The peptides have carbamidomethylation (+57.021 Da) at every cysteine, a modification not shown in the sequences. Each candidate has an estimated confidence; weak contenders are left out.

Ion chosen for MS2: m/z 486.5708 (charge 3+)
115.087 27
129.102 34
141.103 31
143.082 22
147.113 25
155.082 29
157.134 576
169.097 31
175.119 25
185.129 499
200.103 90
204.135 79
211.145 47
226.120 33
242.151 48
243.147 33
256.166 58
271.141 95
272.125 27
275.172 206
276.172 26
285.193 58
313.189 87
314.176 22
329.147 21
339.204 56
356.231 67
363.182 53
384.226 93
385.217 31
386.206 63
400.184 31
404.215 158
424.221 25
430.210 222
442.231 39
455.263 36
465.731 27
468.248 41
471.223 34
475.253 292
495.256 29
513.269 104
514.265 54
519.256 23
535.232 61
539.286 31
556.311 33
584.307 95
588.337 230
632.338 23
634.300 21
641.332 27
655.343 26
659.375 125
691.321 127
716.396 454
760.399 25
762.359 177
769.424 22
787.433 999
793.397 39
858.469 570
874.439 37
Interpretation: GELMPHYQQAQR
Certainty: good, 90%
Modifications: none | Molecular formula: C62H96N20O19S | Monoisotopic mass: 1456.6881 Da | Matched intensity: 2% | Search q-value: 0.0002 | Measured neutral mass: 1456.691 Da
Assignments: y_1 (175.119), y_6 (793.397), y_7(2+) (465.731), y_8(2+) (514.265)
Likely co-fragmented peptide: IAAGALAEAGK, charge 2, m/z 486.28; its peaks: y_1 (147.113), b_2 (185.129), y_2 (204.135), b_3 (256.166), y_3 (275.172), b_4 (313.189), b_5 (384.226), y_4 (404.215), y_5 (475.253), y_6 (588.337), y_7 (659.375), y_8 (716.396), y_9 (787.433), y_10 (858.469)

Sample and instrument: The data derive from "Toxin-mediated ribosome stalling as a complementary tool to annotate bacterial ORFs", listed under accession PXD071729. Material from Mycobacterium tuberculosis H37Rv was analysed. Digestion: trypsin. Mass spectrometer: Orbitrap Eclipse.